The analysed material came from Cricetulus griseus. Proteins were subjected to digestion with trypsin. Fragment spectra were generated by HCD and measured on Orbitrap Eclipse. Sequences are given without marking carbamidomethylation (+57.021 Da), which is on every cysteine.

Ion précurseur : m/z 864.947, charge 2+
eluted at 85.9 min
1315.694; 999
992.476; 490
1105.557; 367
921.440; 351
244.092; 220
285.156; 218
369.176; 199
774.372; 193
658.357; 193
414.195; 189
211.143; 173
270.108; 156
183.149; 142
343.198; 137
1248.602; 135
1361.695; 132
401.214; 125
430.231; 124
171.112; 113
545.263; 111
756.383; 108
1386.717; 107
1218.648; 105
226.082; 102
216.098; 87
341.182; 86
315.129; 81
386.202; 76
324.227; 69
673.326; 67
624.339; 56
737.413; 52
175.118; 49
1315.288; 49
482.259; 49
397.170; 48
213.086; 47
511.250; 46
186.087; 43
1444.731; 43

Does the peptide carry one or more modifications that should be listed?
No modification to report.

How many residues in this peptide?
The peptide has 16 residues.

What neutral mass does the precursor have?
The value is 1727.879 Da, the product of (m/z − 1.00728) and 2.

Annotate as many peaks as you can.
1315.694: y12+; 992.476: y9+; 1105.557: y10+; 921.440: y8+; 244.092: int. NE; 285.156: b3+; 774.372: y7+; 658.357: y12++; 414.195: b4+; 211.143: int. PI; 183.149: int. PI-CO; 401.214: y3+; 171.112: b2+; 545.263: y5+; 1218.648: y11+; 226.082: int. NE-H2O; 216.098: int. NE-CO; 315.129: int. ANE; 386.202: a4+; 324.227: int. PIL; 673.326: y6+; 624.339: b6+; 737.413: b7+; 175.118: y1+; 397.170: b4-NH3+; 511.250: b5+; 186.087: int. AN; 1444.731: y13+

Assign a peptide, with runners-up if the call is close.
VANEPILAFTQGSPER
How sure: confident, 99%
Probable co-eluting peptide: DPGVITYDLPTQPGEK (2+, m/z 865.44): 213.086: b2+; 270.108: b3+; 369.176: b4+; 430.231: y4+; 482.259: b5+; 756.383: y7+; 1248.602: y11+; 1361.695: y12+